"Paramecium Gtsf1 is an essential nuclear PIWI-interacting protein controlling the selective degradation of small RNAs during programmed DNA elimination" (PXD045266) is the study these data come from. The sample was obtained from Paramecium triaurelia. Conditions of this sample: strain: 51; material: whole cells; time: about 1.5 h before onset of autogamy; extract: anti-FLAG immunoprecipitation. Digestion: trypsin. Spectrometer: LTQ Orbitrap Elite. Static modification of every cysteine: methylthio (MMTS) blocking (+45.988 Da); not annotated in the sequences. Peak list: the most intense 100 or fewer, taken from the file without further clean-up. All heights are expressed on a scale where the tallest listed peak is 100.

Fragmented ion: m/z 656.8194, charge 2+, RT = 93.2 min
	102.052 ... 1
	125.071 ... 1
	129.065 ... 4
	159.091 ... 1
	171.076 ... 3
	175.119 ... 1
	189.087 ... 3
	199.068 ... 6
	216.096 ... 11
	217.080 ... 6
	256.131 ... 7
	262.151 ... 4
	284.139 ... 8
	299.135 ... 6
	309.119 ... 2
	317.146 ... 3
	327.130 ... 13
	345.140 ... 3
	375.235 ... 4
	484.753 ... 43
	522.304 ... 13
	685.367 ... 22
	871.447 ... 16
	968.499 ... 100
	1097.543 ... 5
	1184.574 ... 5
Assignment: GASEPWYFISR, 99%
Modifications: none
Molecular formula: C62H85N15O17
Precursor error: -0.4 ppm
Intensity explained: 91%
Cleavages seen: 9 of 10
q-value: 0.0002
Precursor neutral mass: 1311.624 Da
Fragment matches:
| m/z | ion |
|---|---|
| 129.07 | b2 |
| 159.09 | immonium W |
| 175.12 | y1 |
| 189.09 | int. SE-CO |
| 216.10 | b3 |
| 217.08 | int. SE |
| 262.15 | y2 |
| 284.14 | int. PW |
| 317.15 | a4 |
| 327.13 | b4-H2O |
| 345.14 | b4 |
| 375.24 | y3 |
| 484.75 | y7²⁺ |
| 522.30 | y4 |
| 685.37 | y5 |
| 871.45 | y6 |
| 968.50 | y7 |
| 1097.54 | y8 |
| 1184.57 | y9 |